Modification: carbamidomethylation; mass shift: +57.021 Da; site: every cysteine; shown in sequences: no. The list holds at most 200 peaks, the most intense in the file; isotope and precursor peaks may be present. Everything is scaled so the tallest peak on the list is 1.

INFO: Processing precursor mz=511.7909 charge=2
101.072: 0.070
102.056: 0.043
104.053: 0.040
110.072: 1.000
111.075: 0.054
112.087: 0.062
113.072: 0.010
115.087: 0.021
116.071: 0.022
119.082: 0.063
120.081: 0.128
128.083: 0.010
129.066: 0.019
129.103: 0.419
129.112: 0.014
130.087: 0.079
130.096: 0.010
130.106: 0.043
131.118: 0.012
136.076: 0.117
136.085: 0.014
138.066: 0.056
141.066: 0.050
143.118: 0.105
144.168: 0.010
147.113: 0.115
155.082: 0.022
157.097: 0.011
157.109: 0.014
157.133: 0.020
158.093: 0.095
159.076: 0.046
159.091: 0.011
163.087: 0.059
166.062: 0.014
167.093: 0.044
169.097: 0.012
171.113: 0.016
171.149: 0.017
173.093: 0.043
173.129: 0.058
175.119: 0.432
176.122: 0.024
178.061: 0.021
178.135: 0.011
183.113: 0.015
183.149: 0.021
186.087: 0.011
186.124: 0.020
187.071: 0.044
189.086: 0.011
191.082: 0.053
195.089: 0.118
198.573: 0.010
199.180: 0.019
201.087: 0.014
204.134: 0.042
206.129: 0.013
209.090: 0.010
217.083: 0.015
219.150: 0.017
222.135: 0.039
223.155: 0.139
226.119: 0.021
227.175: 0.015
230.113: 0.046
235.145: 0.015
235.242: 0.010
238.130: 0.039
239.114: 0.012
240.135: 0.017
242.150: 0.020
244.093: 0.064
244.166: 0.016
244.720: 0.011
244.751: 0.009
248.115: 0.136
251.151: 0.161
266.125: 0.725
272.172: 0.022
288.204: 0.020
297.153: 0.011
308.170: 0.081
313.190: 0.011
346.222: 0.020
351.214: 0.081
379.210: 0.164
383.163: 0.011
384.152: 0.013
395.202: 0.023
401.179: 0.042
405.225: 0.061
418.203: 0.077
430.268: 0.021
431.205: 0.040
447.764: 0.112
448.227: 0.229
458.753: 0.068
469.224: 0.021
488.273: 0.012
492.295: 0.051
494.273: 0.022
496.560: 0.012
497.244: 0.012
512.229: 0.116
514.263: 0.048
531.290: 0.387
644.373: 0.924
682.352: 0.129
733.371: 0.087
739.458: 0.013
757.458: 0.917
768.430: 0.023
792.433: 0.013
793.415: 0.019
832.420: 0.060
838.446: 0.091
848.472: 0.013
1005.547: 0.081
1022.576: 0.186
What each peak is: 175.12 [y1 +R] | 418.20 [y3 +QD] | 531.29 [y4 +L] | 644.37 [y5 +I] | 757.46 [y6 +L] | 447.76 [y7++ +H] | 129.07 [b2 +AG] | 266.13 [b3 +H] | 379.21 [b4 +L] | 492.30 [b5 +I] | 157.11 [y1-H2O] | 158.09 [y1-NH3] | 401.18 [y3-NH3] | 514.26 [y4-NH3] | 248.12 [b3-H2O] | 101.07 [a2] | 238.13 [a3] | 351.21 [a4] | 1022.58 [prec] | 167.09 [internal GH-CO] | 195.09 [internal GH] | 199.18 [internal LI-CO] | 223.16 [internal HL-CO] | 227.18 [internal LI] | 242.15 [internal LQ] | 244.09 [internal QD] | 251.15 [internal HL] | 308.17 [internal GHL] | 110.07 [H immonium] | 112.09 [R-NH3 immonium] | 129.11 [R immonium] | 111.08 [H immonium 13C] | 176.12 [y1 13C]
Ranking:
1) AGHLILQDR, 99%
PTMs: none | Calculated monoisotopic mass: 1021.5669 Da | Precursor mass error: +0.4 ppm | Share of listed intensity explained: 64% | Bonds covered: 6 of 8 | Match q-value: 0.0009 | Observed mass: 1021.567 Da | Order taken from the database: A1-G2, Q7-D8

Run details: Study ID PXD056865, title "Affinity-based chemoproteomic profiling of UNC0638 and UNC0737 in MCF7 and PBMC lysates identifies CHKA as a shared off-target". The sample was sourced from Homo sapiens. Recorded for this sample: strain: MCF7; material: whole cell lysate; extract: affinity pull-down on immobilised UNC0965 (biotinylated UNC0638). The enzyme used for digestion was trypsin. Measured on Q Exactive. The software merged each recognised isotope cluster into one peak at charge 1.